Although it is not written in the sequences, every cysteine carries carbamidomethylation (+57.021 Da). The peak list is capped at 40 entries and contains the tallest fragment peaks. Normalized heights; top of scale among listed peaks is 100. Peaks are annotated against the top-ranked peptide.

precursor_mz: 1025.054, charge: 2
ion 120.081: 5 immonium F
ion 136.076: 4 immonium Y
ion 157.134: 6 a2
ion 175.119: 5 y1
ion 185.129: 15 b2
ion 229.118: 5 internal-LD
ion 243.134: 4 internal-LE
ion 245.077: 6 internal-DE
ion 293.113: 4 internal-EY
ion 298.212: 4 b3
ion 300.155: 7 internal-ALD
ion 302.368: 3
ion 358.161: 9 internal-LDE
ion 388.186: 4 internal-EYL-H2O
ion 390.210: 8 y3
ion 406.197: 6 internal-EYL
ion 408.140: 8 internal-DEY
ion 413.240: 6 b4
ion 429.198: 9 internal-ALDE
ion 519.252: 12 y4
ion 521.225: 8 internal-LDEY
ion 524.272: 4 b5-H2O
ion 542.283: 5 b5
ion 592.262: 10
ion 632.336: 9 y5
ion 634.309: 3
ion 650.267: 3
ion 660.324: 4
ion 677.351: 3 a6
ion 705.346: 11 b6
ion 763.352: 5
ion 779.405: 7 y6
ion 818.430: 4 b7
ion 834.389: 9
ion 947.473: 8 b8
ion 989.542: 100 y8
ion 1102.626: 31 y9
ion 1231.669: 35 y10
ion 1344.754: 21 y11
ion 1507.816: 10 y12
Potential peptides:
1) LALDEYLELPLFIESQR [99%]
Modified residues: none
Molecular formula: C95H149N21O29
Theoretical neutral mass: 2048.0830 Da
Share of listed intensity explained: 91%
Backbone bonds with an ion: 13 of 16
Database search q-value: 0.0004
Measured neutral mass: 2048.093 Da
Order taken from the database: L1-A2, P10-L11, S15-Q16

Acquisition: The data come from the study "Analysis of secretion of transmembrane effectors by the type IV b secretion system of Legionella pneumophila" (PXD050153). Organism(s): Legionella pneumophila. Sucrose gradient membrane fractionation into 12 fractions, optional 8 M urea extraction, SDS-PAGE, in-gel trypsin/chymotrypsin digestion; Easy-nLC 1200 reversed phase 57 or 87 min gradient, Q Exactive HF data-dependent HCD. Enzymatic digestion was performed using trypsin. Dissociation method: HCD.